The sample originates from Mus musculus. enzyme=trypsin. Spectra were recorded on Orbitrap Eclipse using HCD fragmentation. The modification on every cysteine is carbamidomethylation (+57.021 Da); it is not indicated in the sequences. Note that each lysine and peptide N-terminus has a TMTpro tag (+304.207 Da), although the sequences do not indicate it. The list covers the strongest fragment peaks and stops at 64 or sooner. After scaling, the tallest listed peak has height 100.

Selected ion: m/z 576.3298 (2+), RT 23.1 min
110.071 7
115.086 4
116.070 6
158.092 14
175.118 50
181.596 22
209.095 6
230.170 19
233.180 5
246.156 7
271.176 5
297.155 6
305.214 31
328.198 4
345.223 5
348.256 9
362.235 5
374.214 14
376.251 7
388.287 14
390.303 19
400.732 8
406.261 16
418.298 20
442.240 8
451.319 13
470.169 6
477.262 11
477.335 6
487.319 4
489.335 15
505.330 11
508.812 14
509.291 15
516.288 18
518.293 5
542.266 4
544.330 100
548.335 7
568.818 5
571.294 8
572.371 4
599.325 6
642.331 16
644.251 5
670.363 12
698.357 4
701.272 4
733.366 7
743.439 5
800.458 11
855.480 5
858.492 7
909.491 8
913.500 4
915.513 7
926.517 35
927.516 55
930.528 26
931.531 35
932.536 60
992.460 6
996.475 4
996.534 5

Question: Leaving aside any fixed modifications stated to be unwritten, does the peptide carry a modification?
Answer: Yes. Modification list: oxidation on M3.

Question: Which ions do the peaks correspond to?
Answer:
mz,ion
175.12,y1 +R
345.22,y3 +GL
516.29,y5 +GN
418.30,b1 +L
489.34,b2 +A
158.09,y1-NH3
271.18,y2-NH3
328.20,y3-NH3
442.24,y4-NH3
599.33,y6-CH4SO
670.36,y7-CH4SO
572.37,b3-CH4SO
743.44,b5-CH4SO
800.46,b6-CH4SO
390.30,a1
544.33,precursor-CH4SO²⁺
305.21,tag ion

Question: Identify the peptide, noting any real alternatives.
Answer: LAM[+15.9949]GNGLR
Conf.: 98%